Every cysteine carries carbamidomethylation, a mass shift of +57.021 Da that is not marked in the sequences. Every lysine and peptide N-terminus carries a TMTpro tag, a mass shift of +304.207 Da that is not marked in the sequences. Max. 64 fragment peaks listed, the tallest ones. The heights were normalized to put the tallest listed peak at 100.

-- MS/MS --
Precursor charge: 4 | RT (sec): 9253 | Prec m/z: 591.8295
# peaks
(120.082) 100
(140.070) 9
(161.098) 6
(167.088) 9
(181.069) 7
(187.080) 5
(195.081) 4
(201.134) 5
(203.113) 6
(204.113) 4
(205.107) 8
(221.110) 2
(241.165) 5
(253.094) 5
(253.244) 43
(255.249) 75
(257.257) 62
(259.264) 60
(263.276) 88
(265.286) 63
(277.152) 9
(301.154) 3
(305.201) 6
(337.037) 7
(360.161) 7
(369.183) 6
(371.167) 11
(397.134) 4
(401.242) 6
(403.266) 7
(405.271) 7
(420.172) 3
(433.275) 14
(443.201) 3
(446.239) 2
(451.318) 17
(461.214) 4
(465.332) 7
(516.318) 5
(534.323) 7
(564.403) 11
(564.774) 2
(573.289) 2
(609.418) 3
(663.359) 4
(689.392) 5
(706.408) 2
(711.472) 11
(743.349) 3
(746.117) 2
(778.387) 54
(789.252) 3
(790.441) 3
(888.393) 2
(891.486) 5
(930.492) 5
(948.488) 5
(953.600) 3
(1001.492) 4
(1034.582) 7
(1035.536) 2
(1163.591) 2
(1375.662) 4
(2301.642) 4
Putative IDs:
- QTEDLGSQFTEIFIK [99%]
Mods: only the fixed ones
Molecular formula: C95[13C]14H172N20[15N]4O33
Monoisotopic mass: 2363.2870 Da
Mass error: +0.8 ppm
Intensity explained: 29%
Backbone bonds with an ion: 12 of 14
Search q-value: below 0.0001
Peak labels:
| m/z | ion |
|---|---|
| 120.082 | imm. F |
| 405.271 | a1 |
| 433.275 | b1 |
| 451.318 | y1 |
| 516.318 | b2-H2O |
| 534.323 | b2 |
| 564.403 | y2 |
| 663.359 | b3 |
| 711.472 | y3 |
| 778.387 | b4 |
| 891.486 | b5 |
| 930.492 | b6-H2O |
| 948.488 | b6 |
| 953.600 | y5 |
| 1035.536 | b7 |
| 1163.591 | b8 |

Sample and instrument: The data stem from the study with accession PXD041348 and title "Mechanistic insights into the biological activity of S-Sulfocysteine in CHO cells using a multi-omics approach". In terms of species, the sample is from Cricetulus griseus. Experimental condition: run type: fraction series; strain: CHO-K1 GS; material: cells; extract: tryptic peptides, high pH reversed-phase fraction; fraction: fraction 3. Digestion enzyme: trypsin. The mass spectrometer used for acquisition was timsTOF Pro.